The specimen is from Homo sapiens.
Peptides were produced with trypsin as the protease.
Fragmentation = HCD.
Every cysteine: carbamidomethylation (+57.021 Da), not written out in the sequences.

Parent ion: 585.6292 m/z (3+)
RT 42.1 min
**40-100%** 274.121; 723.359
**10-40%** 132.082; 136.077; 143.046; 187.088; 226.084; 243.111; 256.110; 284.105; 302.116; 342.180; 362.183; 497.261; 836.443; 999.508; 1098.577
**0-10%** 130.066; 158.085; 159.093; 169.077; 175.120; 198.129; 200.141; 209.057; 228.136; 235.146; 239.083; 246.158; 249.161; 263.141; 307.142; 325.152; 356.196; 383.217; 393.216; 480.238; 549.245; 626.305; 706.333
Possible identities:
* DWINQVYLPENHAR 99%
Mods: none
Formula: C79H115N23O23
Calculated monoisotopic mass: 1753.8536 Da
Bonds covered: 10 of 13
Protein: 1-aminocyclopropane-1-carboxylate synthase-like protein 1 (ACCS, Q96QU6)
Residues: 371-384
Neutral mass: 1753.866 Da
Identified fragments:
136.077	immonium Y
159.093	immonium W
175.120	y1
200.141	internal-IN-CO
228.136	internal-IN
235.146	internal-VY-CO
243.111	internal-NQ
246.158	y2
263.141	internal-VY
274.121	a2
284.105	b2-H2O
302.116	b2
342.180	internal-NQV
356.196	internal-INQ
362.183	y6^2
383.217	y3
480.238	y4-NH3
497.261	y4
549.245	internal-PENHA
626.305	y5
706.333	y6-NH3
723.359	y6
836.443	y7
999.508	y8
1098.577	y9